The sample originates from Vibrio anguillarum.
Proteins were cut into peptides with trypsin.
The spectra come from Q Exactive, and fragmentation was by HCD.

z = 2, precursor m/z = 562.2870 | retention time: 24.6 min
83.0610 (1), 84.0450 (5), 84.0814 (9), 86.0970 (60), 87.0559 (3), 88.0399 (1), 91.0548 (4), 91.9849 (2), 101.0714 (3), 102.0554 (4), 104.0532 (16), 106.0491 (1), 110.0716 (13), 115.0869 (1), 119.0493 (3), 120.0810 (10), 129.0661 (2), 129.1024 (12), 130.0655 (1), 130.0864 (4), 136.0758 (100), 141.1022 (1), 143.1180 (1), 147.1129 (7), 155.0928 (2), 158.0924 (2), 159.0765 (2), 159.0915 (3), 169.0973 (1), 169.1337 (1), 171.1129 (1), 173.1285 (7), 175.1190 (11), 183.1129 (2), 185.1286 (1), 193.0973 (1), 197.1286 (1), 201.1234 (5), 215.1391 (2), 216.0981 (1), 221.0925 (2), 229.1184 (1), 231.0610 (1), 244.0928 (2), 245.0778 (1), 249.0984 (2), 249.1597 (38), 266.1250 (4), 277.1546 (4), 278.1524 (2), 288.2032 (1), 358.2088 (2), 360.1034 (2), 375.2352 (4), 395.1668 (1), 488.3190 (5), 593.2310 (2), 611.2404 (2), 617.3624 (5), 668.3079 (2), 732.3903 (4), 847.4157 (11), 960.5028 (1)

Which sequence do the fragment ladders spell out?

Given a precursor m/z of 562.2870 and a charge of 2+, the neutral mass equals 1122.559 Da.

y series, reading in from the C-terminus, initial value water plus a proton (19.018):
y1 175.1190: +156.1012 = R
y2 288.2032: +113.0842 = L/I
y3 375.2352: +87.0320 = S
y4 488.3190: +113.0838 = L/I
y5 617.3624: +129.0434 = E
y6 732.3903: +115.0279 = D
y7 847.4157: +115.0254 = D
y8 960.5028: +113.0871 = L/I
From: last y ion; to: whole peptide (MH+); difference: 163.06 = Y

Record: peptide YLDDEISLR, matched; mass 1122.556 Da, calculated. The ladders do not distinguish L from I.

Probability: 99%
Annotated peaks:
84.0450	immonium E-H2O
86.0970	immonium L/I
88.0399	immonium D
102.0554	immonium E
136.0758	immonium Y
158.0924	y1-NH3+
173.1285	int. IS-CO
175.1190	y1+
183.1129	int. IS-H2O
201.1234	int. IS
229.1184	int. LD
231.0610	int. DD
245.0778	int. DE
249.1597	a2+
277.1546	b2+
288.2032	y2+
358.2088	y3-NH3+
360.1034	int. DDE
375.2352	y3+
488.3190	y4+
617.3624	y5+
732.3903	y6+
847.4157	y7+
960.5028	y8+